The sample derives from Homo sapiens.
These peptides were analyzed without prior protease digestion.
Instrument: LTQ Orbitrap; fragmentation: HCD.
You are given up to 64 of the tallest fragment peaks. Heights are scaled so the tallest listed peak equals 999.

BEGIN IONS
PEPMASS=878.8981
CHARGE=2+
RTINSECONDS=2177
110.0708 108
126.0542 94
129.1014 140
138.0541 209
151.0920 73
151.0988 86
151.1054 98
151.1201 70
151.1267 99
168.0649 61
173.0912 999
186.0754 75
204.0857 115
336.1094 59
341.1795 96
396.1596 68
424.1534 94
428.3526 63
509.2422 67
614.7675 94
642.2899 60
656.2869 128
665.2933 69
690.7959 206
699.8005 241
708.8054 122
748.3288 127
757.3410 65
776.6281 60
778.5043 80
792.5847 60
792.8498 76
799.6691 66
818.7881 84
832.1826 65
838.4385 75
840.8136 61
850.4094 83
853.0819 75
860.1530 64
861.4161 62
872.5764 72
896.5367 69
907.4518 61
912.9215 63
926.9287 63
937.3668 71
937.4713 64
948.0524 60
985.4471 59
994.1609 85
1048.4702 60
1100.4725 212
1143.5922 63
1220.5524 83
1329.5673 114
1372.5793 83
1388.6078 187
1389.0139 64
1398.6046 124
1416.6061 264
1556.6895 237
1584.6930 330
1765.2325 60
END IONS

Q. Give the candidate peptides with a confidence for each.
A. DNGHLYREDQTSPAPG
Confidence in the match: 99%

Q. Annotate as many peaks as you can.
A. 110.0708 -> Imm-H, 173.0912 -> y2, 341.1795 -> y4, 396.1596 -> a4, 424.1534 -> b4, 614.7675 -> b10^2, 656.2869 -> b11-H2O^2, 665.2933 -> b11^2, 699.8005 -> b12-H2O^2, 708.8054 -> b12^2, 748.3288 -> b13-H2O^2, 757.3410 -> b13^2, 792.8498 -> b14^2, 985.4471 -> b8, 1100.4725 -> b9, 1220.5524 -> y11, 1329.5673 -> b11, 1388.6078 -> a12, 1398.6046 -> b12-H2O, 1416.6061 -> b12, 1584.6930 -> b14

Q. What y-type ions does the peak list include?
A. y2, y4 and y11.